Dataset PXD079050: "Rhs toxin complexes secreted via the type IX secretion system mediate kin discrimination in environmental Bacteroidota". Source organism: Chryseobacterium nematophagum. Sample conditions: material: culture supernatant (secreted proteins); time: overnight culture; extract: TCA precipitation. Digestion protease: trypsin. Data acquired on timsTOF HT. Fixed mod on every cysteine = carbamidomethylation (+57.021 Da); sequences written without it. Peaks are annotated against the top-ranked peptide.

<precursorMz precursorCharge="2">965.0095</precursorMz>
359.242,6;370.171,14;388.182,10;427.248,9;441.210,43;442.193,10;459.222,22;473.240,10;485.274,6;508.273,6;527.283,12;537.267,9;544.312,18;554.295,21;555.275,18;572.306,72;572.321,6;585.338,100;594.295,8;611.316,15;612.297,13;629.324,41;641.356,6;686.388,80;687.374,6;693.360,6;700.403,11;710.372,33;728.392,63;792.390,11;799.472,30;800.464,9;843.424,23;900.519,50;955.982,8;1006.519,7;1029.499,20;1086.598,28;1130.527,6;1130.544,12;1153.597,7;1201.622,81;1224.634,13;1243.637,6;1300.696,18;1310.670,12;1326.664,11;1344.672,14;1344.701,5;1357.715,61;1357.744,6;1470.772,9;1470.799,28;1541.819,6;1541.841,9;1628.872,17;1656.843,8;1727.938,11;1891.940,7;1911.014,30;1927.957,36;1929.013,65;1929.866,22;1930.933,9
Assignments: 359.242 = y3 +LAR, 585.338 = y5 +PE, 686.388 = y6 +T, 799.472 = y7 +I, 900.519 = y8 +T, 1086.598 = y9 +W, 1201.622 = y10 +D, 1300.696 = y11 +V, 1357.715 = y12 +G, 1470.799 = y13 +L, 1541.841 = y14 +A, 1628.872 = y15 +S, 1727.938 = y16 +V, 388.182 = b4, 459.222 = b5 +A, 572.306 = b6 +L, 629.324 = b7 +G, 728.392 = b8 +V, 843.424 = b9 +D, 1029.499 = b10 +W, 1130.544 = b11 +T, 1243.637 = b12 +I, 1344.672 = b13 +T, 370.171 = b4-H2O, 441.210 = b5-H2O, 442.193 = b5-NH3, 554.295 = b6-H2O, 555.275 = b6-NH3, 611.316 = b7-H2O, 612.297 = b7-NH3, 1326.664 = b13-H2O, 544.312 = a6, 700.403 = a8, 1929.013 = precursor
Putative IDs:
- SNVSALGVDWTITPELAR (confidence 0.99)
Formula: C85H137N23O28
Calculated mass: 1928.0003 Da
Precursor mass error: +2.1 ppm
Intensity explained: 76%
Backbone bonds with an ion: 13 of 17
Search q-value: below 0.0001
Organism: Chryseobacterium nematophagum
Neutral mass: 1928.004 Da